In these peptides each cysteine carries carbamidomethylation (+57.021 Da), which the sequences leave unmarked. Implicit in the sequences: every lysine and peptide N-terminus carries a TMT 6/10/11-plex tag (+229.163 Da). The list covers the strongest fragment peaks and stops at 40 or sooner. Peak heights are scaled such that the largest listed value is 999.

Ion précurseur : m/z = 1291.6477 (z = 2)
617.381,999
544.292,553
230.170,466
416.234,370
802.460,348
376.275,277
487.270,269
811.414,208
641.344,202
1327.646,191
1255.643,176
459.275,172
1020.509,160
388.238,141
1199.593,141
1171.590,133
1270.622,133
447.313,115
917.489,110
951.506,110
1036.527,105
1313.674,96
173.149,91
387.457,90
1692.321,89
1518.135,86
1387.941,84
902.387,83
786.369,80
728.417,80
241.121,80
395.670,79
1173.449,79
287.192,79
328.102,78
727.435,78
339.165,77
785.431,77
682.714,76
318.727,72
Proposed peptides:
- GEAGPP[+15.9949]GP[+15.9949]AGFAGPP[+15.9949]GADGQP[+15.9949]GAK (prob. 0.70)
- none of these (prob. 0.30)
Annotated peaks:
whole tag 230.170
b1 287.192
int AGPP[+15.9949] 339.165
y1 376.275
a2 388.238
b2 416.234
y2 447.313
a3 459.275
b3 487.270
b4 544.292
y4 617.381
b5 641.344
y5-NH3 728.417
y6-NH3 785.431
y6 802.460
b7 811.414
y7 917.489
a11 1171.590
b11 1199.593
y11 1255.643
b12 1270.622
b13 1327.646

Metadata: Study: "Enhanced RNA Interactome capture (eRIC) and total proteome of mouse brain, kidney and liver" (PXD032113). Sample source (organism): Mus musculus. Sample conditions: strain: C57BL/6J; genotype: wild type. The protease here was trypsin. Instrument: Orbitrap Fusion Lumos.